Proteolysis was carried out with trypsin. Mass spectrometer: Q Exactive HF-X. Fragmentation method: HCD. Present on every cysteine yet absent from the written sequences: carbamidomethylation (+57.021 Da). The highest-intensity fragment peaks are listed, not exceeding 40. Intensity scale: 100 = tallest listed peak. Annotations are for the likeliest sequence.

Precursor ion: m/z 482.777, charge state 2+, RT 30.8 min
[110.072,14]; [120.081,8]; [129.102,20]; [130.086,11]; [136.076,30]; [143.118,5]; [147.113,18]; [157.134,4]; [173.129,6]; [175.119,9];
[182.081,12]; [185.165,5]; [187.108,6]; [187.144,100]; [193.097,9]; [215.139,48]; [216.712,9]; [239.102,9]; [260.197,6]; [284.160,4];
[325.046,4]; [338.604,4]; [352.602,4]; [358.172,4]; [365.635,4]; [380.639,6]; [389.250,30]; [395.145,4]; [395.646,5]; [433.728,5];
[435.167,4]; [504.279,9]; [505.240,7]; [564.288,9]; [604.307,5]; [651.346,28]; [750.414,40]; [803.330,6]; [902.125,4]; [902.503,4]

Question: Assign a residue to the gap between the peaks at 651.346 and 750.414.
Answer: Gap 99.068: valine (V), residue mass 99.068.

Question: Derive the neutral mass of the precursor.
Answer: 963.539 Da, the result of (m/z minus 1.00728) times 2.

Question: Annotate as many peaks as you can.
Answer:
y1 +K: 147.113
y2 +K(gg): 389.250
y3 +D: 504.279
y4 +F: 651.346
y5 +V: 750.414
b2 +TL: 215.139
y1-H2O: 129.102
y1-NH3: 130.086
a2: 187.144
internal DK(gg): 358.172
internal FDK(gg): 505.240
internal VFDK(gg): 604.307
Imm-F: 120.081

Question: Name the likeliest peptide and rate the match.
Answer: TLVFDK(gg)K (secure)

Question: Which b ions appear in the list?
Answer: b2.